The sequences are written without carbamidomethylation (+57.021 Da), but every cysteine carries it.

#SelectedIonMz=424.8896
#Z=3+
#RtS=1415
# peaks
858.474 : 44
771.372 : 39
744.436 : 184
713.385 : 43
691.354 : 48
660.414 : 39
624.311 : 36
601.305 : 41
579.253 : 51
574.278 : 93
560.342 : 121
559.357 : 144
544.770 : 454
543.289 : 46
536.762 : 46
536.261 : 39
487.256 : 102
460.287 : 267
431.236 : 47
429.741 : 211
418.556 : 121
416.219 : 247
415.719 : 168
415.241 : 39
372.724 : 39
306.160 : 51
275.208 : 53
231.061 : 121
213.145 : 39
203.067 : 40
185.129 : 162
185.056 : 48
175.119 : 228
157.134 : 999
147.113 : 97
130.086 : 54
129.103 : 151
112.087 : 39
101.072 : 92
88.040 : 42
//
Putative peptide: AIDDNGQVGQKK (very high, 99%)
Monoisotopic mass: 1271.6470 Da
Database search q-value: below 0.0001
Protein: Alpha-2-macroglobulin homolog (PA4489, Q9HVT2)
Protein positions: 891-902
Species: Pseudomonas aeruginosa
Observed mass: 1271.647 Da
Order taken from the database: A1-I2, G6-Q7, G9-Q10
Labelled peaks: 88.040: D immonium, 101.072: Q immonium, 129.103: y1-H2O+, 130.086: y1-NH3+, 147.113: y1+, 157.134: a2+, 185.129: b2+, 203.067: DD-CO internal, 231.061: DD internal, 275.208: y2+, 372.724: y7++, 429.741: y8++, 460.287: y4+, 487.256: y9++, 536.261: y10-NH3++, 536.762: y10-NH3++ M+1, 544.770: y10++, 559.357: y5+, 744.436: y7+, 858.474: y8+

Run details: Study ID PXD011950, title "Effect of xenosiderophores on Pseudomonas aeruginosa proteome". Sample source (organism): Pseudomonas aeruginosa PAO1. Sample conditions: strain: PAO1; material: cell lysate; medium: iron-starvation medium. The proteins were cleaved with trypsin. Which instrument? Q Exactive.